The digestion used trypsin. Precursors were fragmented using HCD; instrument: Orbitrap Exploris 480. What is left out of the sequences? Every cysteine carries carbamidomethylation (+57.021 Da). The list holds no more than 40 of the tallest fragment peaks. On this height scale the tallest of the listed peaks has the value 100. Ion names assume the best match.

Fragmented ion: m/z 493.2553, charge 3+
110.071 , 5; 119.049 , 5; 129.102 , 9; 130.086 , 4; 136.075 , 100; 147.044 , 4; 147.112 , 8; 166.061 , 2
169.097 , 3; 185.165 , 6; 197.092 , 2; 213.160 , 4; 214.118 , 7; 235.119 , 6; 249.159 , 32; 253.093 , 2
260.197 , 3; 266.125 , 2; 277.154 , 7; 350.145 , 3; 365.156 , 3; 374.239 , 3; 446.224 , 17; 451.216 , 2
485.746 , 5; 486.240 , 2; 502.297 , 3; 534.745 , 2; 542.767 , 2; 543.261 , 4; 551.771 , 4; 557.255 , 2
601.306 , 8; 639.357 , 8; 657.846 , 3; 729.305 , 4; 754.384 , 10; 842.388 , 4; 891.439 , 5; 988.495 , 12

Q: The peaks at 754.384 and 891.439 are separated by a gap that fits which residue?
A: The step is 137.055; histidine (H) has residue mass 137.059 and matches it.

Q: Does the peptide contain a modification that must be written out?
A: Nope.

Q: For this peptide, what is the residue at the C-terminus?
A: K (lysine).

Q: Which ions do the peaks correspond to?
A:
y1+	147.112
y2+	260.197
y3+	374.239
y4+	502.297
y5+	639.357
y6+	754.384
y7+	891.439
y7++	446.224
y8+	988.495
y9++	551.771
y10++	601.306
y11++	657.846
b2+	277.154
y1-H2O+	129.102
y1-NH3+	130.086
y8-H2O++	485.746
y8-NH3++	486.240
y9-H2O++	542.767
y9-NH3++	543.261
a2+	249.159
int LV-CO	185.165
int LV	213.160
int VN	214.118
int PH	235.119
int HD	253.093
int HQ	266.125
int PHD	350.145
int PHDHQN	729.305
immonium H	110.071
immonium Y	136.075

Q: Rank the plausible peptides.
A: YLVNPHDHQNLK - confident

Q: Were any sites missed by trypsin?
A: None present.

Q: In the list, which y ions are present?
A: y1, y2, y3, y4, y5, y6, y7, y8, y9, y10 and y11.